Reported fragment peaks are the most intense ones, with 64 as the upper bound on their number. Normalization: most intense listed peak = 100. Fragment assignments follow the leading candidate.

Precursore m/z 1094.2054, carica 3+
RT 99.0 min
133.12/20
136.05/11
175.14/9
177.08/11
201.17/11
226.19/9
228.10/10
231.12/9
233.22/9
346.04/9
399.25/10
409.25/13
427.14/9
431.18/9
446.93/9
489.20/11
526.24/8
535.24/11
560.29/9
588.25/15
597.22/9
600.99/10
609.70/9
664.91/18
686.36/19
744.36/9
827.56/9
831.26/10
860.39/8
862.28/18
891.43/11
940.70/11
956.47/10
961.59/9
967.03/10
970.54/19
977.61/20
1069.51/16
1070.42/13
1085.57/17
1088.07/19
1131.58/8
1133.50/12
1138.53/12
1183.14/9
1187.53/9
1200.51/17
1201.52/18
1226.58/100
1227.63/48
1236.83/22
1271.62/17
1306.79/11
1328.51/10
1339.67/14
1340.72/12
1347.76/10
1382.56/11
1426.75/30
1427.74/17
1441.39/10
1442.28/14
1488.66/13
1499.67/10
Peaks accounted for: 175.14 [y1] | 201.17 [b2] | 409.25 [y3] | 535.24 [b10(2+)] | 600.99 [b11(2+) or y10(2+)] | 664.91 [b12(2+)] | 827.56 [b8] | 891.43 [b16(2+)] | 956.47 [b9] | 970.54 [y8] | 1069.51 [b10] | 1070.42 [b10 isotope] | 1085.57 [y9] | 1200.51 [y10] | 1271.62 [y11] | 1328.51 [b12] | 1499.67 [y13]
Proposed peptide: SLIAGHM(+15.99)TEIMQLLNLDLADDSLMETPHR - fairly high, 90%
Molecular formula: C139H230N38O47S3; Precursor mass error: +0.2 ppm; Matched intensity: 24%; Residues the ladder does not order: S1-L2, I3-T8, M11-Q12, L13-L16, D17-L18, S22-T26, P27-H28

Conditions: Protein cleavage by trypsin. Mass spectrometer Orbitrap Fusion, fragmentation HCD. Fragment m/z values are accurate only to about 0.5.